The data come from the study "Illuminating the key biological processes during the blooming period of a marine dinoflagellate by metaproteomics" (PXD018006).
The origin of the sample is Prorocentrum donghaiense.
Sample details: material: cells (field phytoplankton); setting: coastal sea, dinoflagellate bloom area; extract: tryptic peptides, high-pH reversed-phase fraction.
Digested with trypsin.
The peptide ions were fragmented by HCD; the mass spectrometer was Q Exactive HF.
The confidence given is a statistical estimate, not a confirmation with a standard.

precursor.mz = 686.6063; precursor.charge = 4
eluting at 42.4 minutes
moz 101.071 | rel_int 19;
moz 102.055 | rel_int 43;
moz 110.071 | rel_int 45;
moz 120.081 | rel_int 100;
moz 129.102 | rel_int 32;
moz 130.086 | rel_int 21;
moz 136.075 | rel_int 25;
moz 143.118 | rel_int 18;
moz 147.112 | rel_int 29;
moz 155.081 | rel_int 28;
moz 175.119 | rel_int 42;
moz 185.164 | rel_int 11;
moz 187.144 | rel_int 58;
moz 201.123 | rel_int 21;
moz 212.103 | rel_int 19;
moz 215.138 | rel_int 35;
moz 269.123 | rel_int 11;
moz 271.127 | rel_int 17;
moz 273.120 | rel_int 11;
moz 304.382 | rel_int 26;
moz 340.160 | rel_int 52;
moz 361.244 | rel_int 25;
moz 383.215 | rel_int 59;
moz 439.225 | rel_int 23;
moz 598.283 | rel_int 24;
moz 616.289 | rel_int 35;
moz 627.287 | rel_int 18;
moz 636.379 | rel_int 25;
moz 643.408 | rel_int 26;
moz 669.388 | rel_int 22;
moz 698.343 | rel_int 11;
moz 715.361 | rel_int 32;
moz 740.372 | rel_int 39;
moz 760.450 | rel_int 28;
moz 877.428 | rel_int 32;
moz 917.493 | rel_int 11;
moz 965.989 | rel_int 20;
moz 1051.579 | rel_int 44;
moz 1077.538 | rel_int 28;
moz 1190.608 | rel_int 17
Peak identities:
175.119,y_1
383.215,y_3
627.287,y_5
740.372,y_6
877.428,y_7
439.225,y_7++
1077.538,y_9
1190.608,y_10
215.138,b_2
616.289,b_6
715.361,b_7
598.283,b_6-H2O
698.343,b_7-NH3
187.144,a_2
155.081,int PG
201.123,int LS
212.103,int PGG
269.123,int PGGG
273.120,int SNA
340.160,int PGGGA
102.055,Imm-E
110.071,Imm-H
Plausible peptides:
- TLESNAVVPGGGAVETALSLHLEDHAR [90%]
Theoretical neutral mass: 2742.3937 Da
Matched intensity: 58%
Bonds covered: 10 of 26
Protein: T-complex protein 1 subunit alpha (PCOR1329_LOCUS52851, A0ABN9V0R7)
Position in protein: 405-431
Observed mass: 2742.396 Da
Residues the ladder does not order: T1-L2, E3-A6, V8-A17, S19-L20, E23-D24, H25-A26